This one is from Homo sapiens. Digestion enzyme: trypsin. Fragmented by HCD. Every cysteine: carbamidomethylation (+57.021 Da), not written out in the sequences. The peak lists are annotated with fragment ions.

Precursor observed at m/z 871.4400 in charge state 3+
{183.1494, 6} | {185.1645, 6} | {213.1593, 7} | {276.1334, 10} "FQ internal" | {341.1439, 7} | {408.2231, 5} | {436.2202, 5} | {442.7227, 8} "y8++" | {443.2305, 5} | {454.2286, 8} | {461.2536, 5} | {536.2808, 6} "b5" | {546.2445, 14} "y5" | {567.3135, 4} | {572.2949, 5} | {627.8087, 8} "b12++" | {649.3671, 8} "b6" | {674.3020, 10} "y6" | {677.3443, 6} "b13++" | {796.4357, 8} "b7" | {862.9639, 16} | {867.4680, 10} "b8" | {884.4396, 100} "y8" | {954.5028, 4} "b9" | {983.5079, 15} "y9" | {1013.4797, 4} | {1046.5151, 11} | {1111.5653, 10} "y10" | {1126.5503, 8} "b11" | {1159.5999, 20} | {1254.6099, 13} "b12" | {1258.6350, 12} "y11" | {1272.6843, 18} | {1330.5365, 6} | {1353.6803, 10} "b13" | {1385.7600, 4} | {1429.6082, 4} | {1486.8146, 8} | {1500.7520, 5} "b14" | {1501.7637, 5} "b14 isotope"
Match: LGDHLLFASGDQVFQVPIQGPGCR isolated at M+1
Chance of being right: 90%
Calculated mass: 2610.3013 Da | Matched intensity: 64% | Backbone bonds with an ion: 13 of 23 | Organism: Homo sapiens | Observed mass: 2611.298 Da (M+1 peak)